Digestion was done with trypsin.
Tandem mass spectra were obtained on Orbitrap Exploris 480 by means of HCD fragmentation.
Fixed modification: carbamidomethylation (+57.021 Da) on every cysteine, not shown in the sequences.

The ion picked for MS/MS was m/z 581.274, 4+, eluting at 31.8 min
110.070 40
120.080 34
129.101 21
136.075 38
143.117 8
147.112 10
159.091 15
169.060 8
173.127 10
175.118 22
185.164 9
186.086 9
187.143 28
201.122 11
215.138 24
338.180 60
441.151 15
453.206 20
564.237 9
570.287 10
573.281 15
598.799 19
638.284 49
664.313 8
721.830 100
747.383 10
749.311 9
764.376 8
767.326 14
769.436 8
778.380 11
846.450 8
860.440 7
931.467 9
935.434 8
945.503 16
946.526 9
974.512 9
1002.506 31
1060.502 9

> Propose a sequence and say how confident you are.
VYRPSAWAAHGMDIEGQDYR
Confidence: near certain

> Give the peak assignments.
110.070 -> immonium H | 136.075 -> immonium Y | 159.091 -> immonium W | 175.118 -> y1 | 186.086 -> int(GQ) | 338.180 -> y2 | 441.151 -> int(HGMD) | 453.206 -> y3 | 564.237 -> y4-NH3 | 570.287 -> b10(2+) | 598.799 -> b11(2+) | 638.284 -> y5 | 664.313 -> b12(2+) | 721.830 -> b13(2+) | 749.311 -> y6-H2O | 767.326 -> y6 | 778.380 -> b14(2+) | 860.440 -> b7 | 931.467 -> b8 | 935.434 -> b17(2+) | 974.512 -> a9 | 1002.506 -> b9

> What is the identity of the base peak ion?
m/z 721.830 is assigned as b13(2+), that is, the first 13 residues (VYRPSAWAAHGMD), charge 2+.

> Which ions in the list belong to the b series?
b7, b8, b9, b10, b11, b12, b13, b14 and b17.

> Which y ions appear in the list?
y1, y2, y3, y5 and y6.